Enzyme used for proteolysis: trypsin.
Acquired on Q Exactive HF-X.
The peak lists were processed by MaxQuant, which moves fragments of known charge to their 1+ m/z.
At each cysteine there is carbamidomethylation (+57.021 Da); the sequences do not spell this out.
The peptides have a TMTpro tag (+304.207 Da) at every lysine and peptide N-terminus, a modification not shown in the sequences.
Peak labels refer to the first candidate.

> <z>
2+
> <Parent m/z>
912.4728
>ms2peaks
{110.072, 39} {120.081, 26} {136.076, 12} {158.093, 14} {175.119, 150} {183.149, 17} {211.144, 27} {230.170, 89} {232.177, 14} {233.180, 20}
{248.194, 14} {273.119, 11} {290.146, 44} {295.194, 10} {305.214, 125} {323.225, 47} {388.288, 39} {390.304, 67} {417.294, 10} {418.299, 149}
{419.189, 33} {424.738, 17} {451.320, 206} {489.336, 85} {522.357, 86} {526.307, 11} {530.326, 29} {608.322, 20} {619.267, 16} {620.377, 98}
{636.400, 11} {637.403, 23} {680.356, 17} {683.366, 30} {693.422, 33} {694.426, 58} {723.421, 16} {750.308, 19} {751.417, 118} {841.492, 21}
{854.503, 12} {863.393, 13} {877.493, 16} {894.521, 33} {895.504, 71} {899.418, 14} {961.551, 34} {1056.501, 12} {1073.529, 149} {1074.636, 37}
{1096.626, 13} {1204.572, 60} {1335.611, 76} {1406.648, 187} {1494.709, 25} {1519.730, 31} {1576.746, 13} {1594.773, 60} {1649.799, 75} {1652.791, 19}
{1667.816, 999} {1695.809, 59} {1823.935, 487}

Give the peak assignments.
{"y1": 175.119, "y2": 290.146, "y3": 419.189, "y5": 619.267, "y6": 750.308, "y7": 863.393, "y9": 1073.529, "y10": 1204.572, "y11": 1335.611, "y12": 1406.648, "b1": 418.299, "b2": 489.336, "b3": 620.377, "b4": 751.417, "b6": 961.551, "b7": 1074.636, "y1-NH3": 158.093, "y2-NH3": 273.119, "y9-NH3": 1056.501, "a1": 390.304, "a4": 723.421, "prec": 1823.935, "int. PLLMA": 526.307, "tag ion": 305.214}

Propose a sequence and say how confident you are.
IAMMPLLMAEEDR
Estimated probability: 99%
Runners-up: none

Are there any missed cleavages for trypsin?
None present.

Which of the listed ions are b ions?
b1, b2, b3, b4, b6 and b7.

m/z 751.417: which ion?
m/z 751.417 is labelled b4, which refers to the first 4 residues (IAMM), charge 1+.